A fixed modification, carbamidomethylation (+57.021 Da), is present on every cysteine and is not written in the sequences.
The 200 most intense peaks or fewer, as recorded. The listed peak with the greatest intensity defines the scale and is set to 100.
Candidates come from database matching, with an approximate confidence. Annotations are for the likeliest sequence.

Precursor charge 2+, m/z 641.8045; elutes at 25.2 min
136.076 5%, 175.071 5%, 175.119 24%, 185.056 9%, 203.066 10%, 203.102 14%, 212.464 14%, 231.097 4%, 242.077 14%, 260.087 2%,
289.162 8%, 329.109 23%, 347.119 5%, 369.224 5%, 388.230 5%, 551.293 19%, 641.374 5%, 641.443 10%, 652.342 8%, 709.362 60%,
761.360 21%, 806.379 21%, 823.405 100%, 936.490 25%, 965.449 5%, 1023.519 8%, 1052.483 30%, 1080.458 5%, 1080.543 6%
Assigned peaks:
Y immonium: 136.076
a2: 175.071
y1: 175.119
b2-H2O: 185.056
b2: 203.066
b3-H2O: 242.077
b3: 260.087
b4-H2O: 329.109
b4: 347.119
y4: 551.293
y6-NH3: 806.379
y6: 823.405
y7: 936.490
y8: 1023.519
y9: 1080.543
ID: N[+0.9840]SGSIR[+0.9840]DNYVR, probability 99%
Mods: deamidation on N1 and citrullination on R6
Chemical formula: C52H83N17O21
Error: -0.4 ppm
Cleavages seen: 6 of 10
Source protein: S phase cyclin A-associated protein in the endoplasmic reticulum (SCAPER, Q9BY12)
Taxon: Homo sapiens
Order not fixed by the main ion series: N1-S2, R6-D7, N8-V10

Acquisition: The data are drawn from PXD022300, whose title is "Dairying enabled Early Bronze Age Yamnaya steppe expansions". Source organism: Homo sapiens. Sample details: material: dental calculus (ancient). Protease for the digest: trypsin. For these measurements the instrument was Q Exactive HF.